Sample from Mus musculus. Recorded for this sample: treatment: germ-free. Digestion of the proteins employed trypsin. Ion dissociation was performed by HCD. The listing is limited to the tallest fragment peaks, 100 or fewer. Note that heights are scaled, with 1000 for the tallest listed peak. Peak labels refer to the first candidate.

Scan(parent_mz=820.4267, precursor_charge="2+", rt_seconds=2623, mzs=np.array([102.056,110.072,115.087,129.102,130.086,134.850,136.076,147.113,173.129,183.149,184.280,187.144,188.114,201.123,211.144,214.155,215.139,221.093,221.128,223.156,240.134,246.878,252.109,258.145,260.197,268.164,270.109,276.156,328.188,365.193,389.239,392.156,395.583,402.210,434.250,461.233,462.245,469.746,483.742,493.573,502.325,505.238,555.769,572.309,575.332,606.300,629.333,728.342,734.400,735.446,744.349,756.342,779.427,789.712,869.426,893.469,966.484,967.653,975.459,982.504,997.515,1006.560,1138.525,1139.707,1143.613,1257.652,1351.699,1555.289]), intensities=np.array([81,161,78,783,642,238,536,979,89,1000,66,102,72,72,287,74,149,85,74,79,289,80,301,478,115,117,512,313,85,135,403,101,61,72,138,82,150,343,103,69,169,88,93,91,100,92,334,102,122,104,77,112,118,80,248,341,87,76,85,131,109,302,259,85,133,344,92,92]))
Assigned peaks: 147.113 is y1 +K; 276.156 is y2 +E; 389.239 is y3 +L; 502.325 is y4 +L; 779.427 is y6 +NY; 893.469 is y7 +N; 1006.560 is y8 +I; 1143.613 is y9 +H; 572.309 is y9^2+; 1257.652 is y11 +GG; 629.333 is y11^2+; 734.400 is y13^2+ +PI; 270.109 is b3 +GDP; 975.459 is b10; 1138.525 is b11 +Y; 129.102 is y1-H2O; 130.086 is y1-NH3; 258.145 is y2-H2O; 365.193 is b8-H2O^2+; 183.149 is int. PI-CO; 211.144 is int. PI; 252.109 is int. GGH; 268.164 is int. PIG; 392.156 is int. NNY; 462.245 is int. PIGGH; 505.238 is int. INNY; 575.332 is int. PIGGHI; 102.056 is imm E; 110.072 is imm H; 136.076 is imm Y
Best match: GDPIGGHINNYLLEK
Confidence: very strong
Mods: none
Molecular formula: C73H114N20O23
Calculated mass: 1638.8366 Da
Backbone bonds with an ion: 12 of 14
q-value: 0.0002
Protein's organism: Mus musculus
Observed mass: 1638.839 Da